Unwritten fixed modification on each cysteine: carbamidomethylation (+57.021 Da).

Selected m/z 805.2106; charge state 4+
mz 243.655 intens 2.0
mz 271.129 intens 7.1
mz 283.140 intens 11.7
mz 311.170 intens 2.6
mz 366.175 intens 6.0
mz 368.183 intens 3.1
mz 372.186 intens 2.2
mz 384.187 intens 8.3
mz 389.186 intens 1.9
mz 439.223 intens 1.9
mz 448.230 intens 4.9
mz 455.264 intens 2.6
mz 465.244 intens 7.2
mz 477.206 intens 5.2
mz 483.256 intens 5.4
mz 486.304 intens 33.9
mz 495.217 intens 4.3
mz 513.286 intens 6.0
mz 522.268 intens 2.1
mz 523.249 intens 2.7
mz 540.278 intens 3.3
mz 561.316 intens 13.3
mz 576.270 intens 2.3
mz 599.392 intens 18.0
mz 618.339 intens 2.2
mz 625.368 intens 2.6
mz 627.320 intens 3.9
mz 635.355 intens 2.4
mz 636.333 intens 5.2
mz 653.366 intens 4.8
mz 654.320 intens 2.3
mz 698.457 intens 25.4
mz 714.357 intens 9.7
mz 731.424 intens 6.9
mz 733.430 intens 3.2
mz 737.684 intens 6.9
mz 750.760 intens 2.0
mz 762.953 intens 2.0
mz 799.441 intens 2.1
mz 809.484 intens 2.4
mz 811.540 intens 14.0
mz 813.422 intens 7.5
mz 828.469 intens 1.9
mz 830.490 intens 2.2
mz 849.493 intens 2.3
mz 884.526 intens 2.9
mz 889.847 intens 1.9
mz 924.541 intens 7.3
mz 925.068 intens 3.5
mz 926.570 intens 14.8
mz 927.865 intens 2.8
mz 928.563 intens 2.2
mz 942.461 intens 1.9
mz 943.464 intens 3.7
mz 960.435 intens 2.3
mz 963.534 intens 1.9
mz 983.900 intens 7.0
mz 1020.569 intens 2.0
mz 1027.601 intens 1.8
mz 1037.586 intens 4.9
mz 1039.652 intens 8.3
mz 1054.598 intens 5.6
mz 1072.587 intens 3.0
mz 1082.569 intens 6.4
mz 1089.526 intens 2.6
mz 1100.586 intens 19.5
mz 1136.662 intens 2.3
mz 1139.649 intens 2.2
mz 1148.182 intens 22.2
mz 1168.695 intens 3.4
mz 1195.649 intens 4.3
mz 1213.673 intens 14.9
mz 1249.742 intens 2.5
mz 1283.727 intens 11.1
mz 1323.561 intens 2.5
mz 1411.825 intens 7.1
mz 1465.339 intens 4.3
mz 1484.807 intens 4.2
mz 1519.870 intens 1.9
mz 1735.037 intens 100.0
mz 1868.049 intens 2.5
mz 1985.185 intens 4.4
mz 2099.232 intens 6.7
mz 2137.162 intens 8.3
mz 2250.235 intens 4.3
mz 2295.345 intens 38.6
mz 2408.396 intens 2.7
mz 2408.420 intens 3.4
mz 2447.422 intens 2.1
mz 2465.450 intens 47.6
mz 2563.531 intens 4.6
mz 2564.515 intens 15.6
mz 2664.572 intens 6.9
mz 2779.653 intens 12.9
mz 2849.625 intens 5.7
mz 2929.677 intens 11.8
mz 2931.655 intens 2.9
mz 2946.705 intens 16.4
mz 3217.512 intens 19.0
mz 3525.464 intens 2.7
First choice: [Acetyl]-VEPANTVGIPVNHIPLLKDELDIVIPTIR 0.99
Modifications: acetylation on the N-terminus | Mass error: +0.3 ppm | Matched intensity: 61% | Bond coverage: 21 of 28 | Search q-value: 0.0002 | Source protein: UDP-arabinopyranose mutase 1 (RGP1, Q9SRT9) | Residues: 2-30 | Taxon: Arabidopsis thaliana
Assigned peaks: 243.655 y4(2+) | 271.129 b2 | 283.140 PAN internal | 311.170 PVN internal | 368.183 b3 | 372.186 NTVG internal | 384.187 PANT internal | 439.223 b4 | 448.230 PVNH internal | 483.256 PANTV internal | 486.304 y4 | 540.278 PANTVG internal | 561.316 PVNHI internal | 599.392 y5 | 698.457 y6 | 733.430 y19(3+) | 737.684 y27(4+) | 762.953 y13(2+) | 811.540 y7 | 926.570 y8 | 1039.652 y9 | 1148.182 y20(2+) | 1168.695 y10 | 1195.649 b22-17(2+) | 1283.727 y11 | 1411.825 y12 | 1465.339 y27-18(2+) | 1735.037 y15 | 1985.185 y17 | 2099.232 y18 | 2295.345 y20 | 2408.420 y21 | 2447.422 y22-18 | 2465.450 y22 | 2564.515 y23 | 2929.677 y27-18

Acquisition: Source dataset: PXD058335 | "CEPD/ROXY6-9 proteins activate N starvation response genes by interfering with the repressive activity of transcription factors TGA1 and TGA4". The sample analysed here came from Arabidopsis thaliana. Conditions of this sample: strain: Col-0; material: root; treatment: biotin 150 µM, 1 h; extract: streptavidin pull-down of biotinylated proteins. The digest was prepared with trypsin. The experiment used Q Exactive HF as its mass spectrometer. Fragment m/z values are singly charged equivalents where a charge could be assigned, and as recorded otherwise.